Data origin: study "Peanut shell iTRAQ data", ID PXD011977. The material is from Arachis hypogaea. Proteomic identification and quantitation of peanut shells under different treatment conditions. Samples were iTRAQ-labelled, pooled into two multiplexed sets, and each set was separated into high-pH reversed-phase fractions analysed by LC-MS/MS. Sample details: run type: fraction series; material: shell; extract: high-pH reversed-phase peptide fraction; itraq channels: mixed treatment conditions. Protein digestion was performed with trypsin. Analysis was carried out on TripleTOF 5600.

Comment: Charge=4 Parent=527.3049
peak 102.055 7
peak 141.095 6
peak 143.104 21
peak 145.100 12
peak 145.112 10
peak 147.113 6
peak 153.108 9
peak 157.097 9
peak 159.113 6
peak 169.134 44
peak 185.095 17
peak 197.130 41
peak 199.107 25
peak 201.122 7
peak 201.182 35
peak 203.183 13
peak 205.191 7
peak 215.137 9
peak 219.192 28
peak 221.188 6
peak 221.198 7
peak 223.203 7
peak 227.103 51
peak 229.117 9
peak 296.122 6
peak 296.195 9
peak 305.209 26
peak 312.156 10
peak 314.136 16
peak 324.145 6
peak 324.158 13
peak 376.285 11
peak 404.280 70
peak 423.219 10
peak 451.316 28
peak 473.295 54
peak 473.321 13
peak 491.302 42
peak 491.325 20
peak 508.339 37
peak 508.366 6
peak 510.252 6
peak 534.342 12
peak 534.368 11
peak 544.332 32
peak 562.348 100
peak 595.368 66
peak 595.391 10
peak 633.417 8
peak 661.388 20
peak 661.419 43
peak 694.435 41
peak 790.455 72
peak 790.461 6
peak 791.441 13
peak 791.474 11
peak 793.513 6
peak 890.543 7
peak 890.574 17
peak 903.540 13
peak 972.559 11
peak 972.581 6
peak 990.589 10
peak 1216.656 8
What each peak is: {"451.316": "y1", "508.339": "y2", "595.368": "y3", "694.435": "y4", "793.513": "y5", "890.574": "y6", "404.280": "b1", "491.302": "b2", "562.348": "b3", "661.419": "b4", "790.461": "b5", "903.540": "b6", "990.589": "b7", "1216.656": "b9", "473.295": "b2-H2O", "544.332": "b3-H2O", "972.559": "b7-H2O", "376.285": "a1", "633.417": "a4", "157.097": "int(SP-CO)", "169.134": "int(PV-CO)", "185.095": "int(SP)", "197.130": "int(PV)", "199.107": "int(PE-CO)", "201.122": "int(IS)", "227.103": "int(PE)", "229.117": "int(VE)", "296.122": "int(SPE-H2O)", "296.195": "int(PVV)", "314.136": "int(SPE)", "324.158": "int(PEP)", "423.219": "int(PEPV)", "102.055": "imm E", "305.209": "whole tag"}
Rank 1: (itraq8)-VSAVEISPEPVVSGK(itraq8)
Posterior probability: 0.99
Monoisotopic mass: 2105.2193 Da
Precursor mass error: -13.7 ppm
From protein: MD-2-related lipid-recognition domain-containing protein (Ahy_B03g067213, A0A445A645)
Species: Arachis hypogaea
Precursor neutral mass: 2105.190 Da
Order not fixed by the main ion series: P8-E9